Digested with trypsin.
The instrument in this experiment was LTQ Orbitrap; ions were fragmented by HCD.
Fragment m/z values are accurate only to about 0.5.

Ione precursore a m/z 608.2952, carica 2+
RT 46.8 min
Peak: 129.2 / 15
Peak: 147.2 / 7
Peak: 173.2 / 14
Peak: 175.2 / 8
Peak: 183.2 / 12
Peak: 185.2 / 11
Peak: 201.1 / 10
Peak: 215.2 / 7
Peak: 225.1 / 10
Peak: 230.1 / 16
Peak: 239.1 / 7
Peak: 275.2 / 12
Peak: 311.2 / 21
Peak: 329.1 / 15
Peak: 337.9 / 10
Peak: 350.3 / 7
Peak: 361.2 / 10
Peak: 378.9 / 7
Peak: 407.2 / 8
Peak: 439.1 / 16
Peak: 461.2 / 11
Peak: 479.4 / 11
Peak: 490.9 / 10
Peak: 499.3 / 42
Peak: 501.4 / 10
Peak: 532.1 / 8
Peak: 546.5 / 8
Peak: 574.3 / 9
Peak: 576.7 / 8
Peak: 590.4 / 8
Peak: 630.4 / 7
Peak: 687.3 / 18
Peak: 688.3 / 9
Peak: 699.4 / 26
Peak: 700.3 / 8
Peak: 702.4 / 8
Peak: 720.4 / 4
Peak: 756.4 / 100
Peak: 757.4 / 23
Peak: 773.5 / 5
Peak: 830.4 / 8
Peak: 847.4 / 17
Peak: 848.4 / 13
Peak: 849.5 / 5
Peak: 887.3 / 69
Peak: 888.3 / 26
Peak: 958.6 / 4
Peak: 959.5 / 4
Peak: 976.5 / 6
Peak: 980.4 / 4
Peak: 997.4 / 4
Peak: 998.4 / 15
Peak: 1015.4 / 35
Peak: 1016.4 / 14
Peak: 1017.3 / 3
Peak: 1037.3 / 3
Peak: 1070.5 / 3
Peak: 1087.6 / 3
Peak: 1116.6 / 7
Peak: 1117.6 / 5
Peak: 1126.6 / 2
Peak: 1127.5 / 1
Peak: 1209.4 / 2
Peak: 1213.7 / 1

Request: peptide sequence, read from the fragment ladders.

The precursor sits at m/z 608.2952 with charge 2+, so the neutral mass is 1214.576 Da.

y series, reading in from the C-terminus, initial value water plus a proton (19.018):
y1 175.2: +156.2 = R
y2 337.9: +162.7 = Y
y3 439.1: +101.2 = T
y5 699.4: +260.3 = a gap that may be E + M, or F + L/I, or L/I + M(+15.99), or P + Y (this step gives no order)
y6 756.4: +57.0 = G
y7 887.3: +130.9 = M
y8 1015.4: +128.1 = K/Q
y9 1116.6: +101.2 = T
From the last y ion up to MH+: 99.0 = V

b series from the N-terminal end, starting value H+ (1.007):
b2 201.1: +200.1 = a gap that may be A + E, or L/I + S, or T + V (this step gives no order)
b3 329.1: +128.0 = K/Q

Reading, N- to C-terminus: VT(K/Q)MG[260.3]TYR (unresolved stretches are given as masses).

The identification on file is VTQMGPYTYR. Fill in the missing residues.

PY accounts for the 260.3 gap (calc. 260.116).
Whole peptide: calculated 1214.575 Da, measured 1214.576.

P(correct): 99%
Labelled peaks: 175.2 [y1], 337.9 [y2], 439.1 [y3], 699.4 [y5], 350.3 [y5++], 756.4 [y6], 378.9 [y6++], 887.3 [y7], 1015.4 [y8], 1116.6 [y9], 201.1 [b2], 329.1 [b3], 997.4 [y8-H2O], 998.4 [y8-NH3], 183.2 [b2-H2O], 311.2 [b3-H2O], 173.2 [a2], 499.3 [b5-H2O or y8-H2O++], 700.3 [y5 iso1], 757.4 [y6 iso1], 888.3 [y7 iso1], 1016.4 [y8 iso1], 1117.6 [y9 iso1]